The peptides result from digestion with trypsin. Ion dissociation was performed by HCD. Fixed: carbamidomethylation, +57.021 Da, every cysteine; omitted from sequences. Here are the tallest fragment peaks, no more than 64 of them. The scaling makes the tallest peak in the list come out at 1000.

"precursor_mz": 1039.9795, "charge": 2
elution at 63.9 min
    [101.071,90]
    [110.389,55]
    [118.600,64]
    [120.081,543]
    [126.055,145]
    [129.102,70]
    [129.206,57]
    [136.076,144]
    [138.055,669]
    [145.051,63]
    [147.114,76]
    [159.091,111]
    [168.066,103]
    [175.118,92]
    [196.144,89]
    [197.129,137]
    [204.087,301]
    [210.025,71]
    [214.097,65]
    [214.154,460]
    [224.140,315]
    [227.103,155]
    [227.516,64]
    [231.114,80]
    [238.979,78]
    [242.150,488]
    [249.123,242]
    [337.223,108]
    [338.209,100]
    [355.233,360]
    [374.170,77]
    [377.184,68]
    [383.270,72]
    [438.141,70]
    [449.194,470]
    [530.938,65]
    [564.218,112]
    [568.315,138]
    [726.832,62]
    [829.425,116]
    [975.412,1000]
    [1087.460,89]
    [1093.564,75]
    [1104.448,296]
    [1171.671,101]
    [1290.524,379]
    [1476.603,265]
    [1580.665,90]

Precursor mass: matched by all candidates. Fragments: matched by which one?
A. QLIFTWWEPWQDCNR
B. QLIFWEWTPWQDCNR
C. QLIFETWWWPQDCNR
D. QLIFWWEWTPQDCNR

Chosen: A (QLIFTWWEPWQDCNR). Ion matches (b and y): 9 for A, 6 for B, 6 for C and 5 for D.

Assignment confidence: 0.99
What each peak is: 975.41 = y7+, 120.08 = immonium F, 242.15 = b2+, 449.19 = y3+, 214.15 = a2+, 1290.52 = y9+, 355.23 = b3+, 224.14 = b2-H2O+, 1104.45 = y8+, 1476.60 = y10+, 249.12 = int(FT), 227.10 = int(EP), 564.22 = y4+, 159.09 = immonium W, 337.22 = b3-H2O+, 338.21 = b3-NH3+, 175.12 = y1+, 101.07 = a1+, 231.11 = int(FT-H2O)